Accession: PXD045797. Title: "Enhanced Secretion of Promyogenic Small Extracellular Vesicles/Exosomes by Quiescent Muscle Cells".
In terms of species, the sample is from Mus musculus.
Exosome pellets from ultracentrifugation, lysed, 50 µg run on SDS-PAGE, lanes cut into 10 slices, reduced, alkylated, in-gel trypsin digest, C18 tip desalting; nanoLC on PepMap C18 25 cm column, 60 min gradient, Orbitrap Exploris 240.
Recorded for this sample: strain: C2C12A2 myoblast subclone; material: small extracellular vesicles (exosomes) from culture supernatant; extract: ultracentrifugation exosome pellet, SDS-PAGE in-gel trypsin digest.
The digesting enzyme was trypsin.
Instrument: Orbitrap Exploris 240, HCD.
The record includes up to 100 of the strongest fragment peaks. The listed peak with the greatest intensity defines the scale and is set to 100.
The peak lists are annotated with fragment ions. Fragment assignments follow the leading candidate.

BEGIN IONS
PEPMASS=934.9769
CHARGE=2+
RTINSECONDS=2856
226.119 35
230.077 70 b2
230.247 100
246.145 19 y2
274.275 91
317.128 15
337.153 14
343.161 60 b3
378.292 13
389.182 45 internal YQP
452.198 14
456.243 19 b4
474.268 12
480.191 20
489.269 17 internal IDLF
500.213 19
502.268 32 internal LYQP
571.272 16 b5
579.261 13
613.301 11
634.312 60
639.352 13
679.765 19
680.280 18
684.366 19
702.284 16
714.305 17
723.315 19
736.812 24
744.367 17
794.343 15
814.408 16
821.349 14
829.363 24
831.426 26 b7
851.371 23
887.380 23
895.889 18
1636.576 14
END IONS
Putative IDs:
1. DNIIDLFLYQPQYLN, probability 99%
Modifications: none
Monoisotopic mass: 1867.9356 Da
Precursor error: +1.9 ppm
Share of listed intensity explained: 30%
Cleavages seen: 6 of 14
Source protein: Eukaryotic translation initiation factor 3 subunit E (Eif3e, P60229)
Position in protein: 230-244
Organism: Mus musculus
Precursor neutral mass: 1867.939 Da
Specificity: one end was not made by the enzyme
Residues the ladder does not order: D1-N2, L6-F7, L8-Y13, L14-N15